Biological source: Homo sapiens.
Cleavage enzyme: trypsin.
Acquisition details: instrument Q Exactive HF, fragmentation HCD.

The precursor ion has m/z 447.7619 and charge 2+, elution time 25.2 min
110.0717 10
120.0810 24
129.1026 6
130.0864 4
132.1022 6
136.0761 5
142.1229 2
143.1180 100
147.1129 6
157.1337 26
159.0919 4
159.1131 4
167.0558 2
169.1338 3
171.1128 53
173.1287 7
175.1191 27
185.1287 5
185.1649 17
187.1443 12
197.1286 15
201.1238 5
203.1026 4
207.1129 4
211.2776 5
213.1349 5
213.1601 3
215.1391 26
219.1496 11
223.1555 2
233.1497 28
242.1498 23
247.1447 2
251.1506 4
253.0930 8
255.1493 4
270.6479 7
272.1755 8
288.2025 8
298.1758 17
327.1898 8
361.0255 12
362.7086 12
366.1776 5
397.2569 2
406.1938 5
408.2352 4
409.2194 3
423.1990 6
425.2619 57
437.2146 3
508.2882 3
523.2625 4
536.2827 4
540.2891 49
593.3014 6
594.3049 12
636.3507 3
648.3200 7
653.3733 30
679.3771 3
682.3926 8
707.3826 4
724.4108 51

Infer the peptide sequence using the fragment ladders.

The precursor is at m/z 447.7619, its charge is 2+, and its neutral mass is 893.509 Da.

Reading the y ions from the C-terminus, with water plus a proton (19.018) as the start:
y1 175.1191: +156.1013 = R
y2 288.2025: +113.0834 = L/I
y3 425.2619: +137.0594 = H
y4 540.2891: +115.0272 = D
y5 653.3733: +113.0842 = L/I
y6 724.4108: +71.0375 = A
From the last y ion to the intact peptide (MH+): 170.11 = possibly A + V, or G + L/I (order not shown)

b series, read from the N-terminus, starting from a proton (1.007):
b2 171.1128: +170.1055 = possibly A + V, or G + L/I (order not shown)
b3 242.1498: +71.0370 = A

Putting the steps together: [170.1055]ALDHLR. This is not a full sequence. L stands for leucine or isoleucine, which have the same mass.

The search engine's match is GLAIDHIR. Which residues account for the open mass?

170.1055: GL, 170.106 by calculation
Whole peptide: calculated 893.508 Da, measured 893.509.

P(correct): 0.99
Marked peaks: 175.1191 -> y1 | 288.2025 -> y2 | 425.2619 -> y3 | 540.2891 -> y4 | 270.6479 -> y4^2+ | 653.3733 -> y5 | 327.1898 -> y5^2+ | 724.4108 -> y6 | 362.7086 -> y6^2+ | 171.1128 -> b2 | 242.1498 -> b3 | 408.2352 -> y3-NH3 | 523.2625 -> y4-NH3 | 636.3507 -> y5-NH3 | 707.3826 -> y6-NH3 | 143.1180 -> a2 | 157.1337 -> internal-LA-CO | 185.1287 -> internal-LA | 223.1555 -> internal-HI-CO | 251.1506 -> internal-HI | 253.0930 -> internal-DH | 366.1776 -> internal-IDH | 437.2146 -> internal-AIDH | 110.0717 -> immonium H